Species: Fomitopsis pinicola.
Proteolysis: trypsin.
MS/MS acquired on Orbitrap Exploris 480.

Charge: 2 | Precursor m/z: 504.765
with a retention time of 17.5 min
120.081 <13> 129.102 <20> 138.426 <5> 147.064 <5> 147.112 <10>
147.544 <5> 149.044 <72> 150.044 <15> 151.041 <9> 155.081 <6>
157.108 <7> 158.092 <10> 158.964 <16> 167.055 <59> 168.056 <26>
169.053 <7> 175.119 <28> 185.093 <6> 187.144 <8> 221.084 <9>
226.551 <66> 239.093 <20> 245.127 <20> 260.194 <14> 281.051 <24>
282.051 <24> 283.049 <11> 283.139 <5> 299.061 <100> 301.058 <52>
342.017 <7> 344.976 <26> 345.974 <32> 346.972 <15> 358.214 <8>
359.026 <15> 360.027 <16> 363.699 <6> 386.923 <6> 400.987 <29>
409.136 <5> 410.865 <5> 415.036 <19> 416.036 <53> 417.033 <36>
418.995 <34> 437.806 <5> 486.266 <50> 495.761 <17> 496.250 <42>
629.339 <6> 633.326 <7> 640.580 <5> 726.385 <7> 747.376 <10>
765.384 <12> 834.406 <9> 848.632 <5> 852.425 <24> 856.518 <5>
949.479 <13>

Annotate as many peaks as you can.
120.081 Imm-F
157.108 y1-H2O
158.092 y1-NH3
175.119 y1
245.127 y2-NH3
486.266 b4
495.761 precursor-H2O^2
496.250 precursor-NH3^2
633.326 b5
747.376 b6
765.384 y6
834.406 b7
852.425 y7

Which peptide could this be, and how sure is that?
RSLEFNSR
Confidence: near certain, 99%
Alternative assignments: nothing close

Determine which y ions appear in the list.
y1, y6 and y7.

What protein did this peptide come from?
Ketol-acid reductoisomerase, mitochondrial (DAEQUDRAFT_748757, A0A165TIW1, Daedalea quercina), residues 363 to 370; it is shared, with other genes numbering 1.

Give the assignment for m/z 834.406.
m/z 834.406 is labelled b7, which refers to the first 7 residues (RSLEFNS), charge 1+.